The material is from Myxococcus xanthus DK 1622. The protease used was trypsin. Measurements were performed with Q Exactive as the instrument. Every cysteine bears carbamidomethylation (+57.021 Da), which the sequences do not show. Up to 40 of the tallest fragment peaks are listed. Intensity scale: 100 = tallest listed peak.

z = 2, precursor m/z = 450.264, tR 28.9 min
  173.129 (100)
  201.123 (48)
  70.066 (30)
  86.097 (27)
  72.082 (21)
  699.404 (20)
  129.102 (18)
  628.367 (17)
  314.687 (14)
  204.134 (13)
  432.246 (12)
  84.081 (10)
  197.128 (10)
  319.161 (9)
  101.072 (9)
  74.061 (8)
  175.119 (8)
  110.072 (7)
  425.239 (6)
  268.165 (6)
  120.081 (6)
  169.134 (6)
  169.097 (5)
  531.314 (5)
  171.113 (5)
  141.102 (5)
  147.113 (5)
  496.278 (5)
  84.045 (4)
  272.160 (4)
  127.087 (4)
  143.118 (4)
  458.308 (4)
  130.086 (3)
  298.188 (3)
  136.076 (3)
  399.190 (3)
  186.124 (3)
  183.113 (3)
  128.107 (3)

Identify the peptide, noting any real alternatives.
TVAPVLDGK, 0.99

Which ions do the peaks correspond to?
a2: 173.129
b2: 201.123
imm(P): 70.066
imm(L/I): 86.097
imm(V): 72.082
y7: 699.404
y1-H2O: 129.102
y6: 628.367
y6++: 314.687
y2: 204.134
y4: 432.246
imm(K-NH3): 84.081
int PV: 197.128
y3: 319.161
a1: 74.061
int PVLD: 425.239
int VAP: 268.165
int PV-CO: 169.134
int AP: 169.097
y5: 531.314
int VA: 171.113
int AP-CO: 141.102
y1: 147.113
b3: 272.160
int VA-CO: 143.118
y1-NH3: 130.086
y2-H2O: 186.124
b2-H2O: 183.113

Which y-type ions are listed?
y1, y2, y3, y4, y5, y6 and y7.

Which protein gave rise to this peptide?
Uracil phosphoribosyltransferase (upp, Q1DG16), residues 64 to 72.

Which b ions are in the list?
b2 and b3.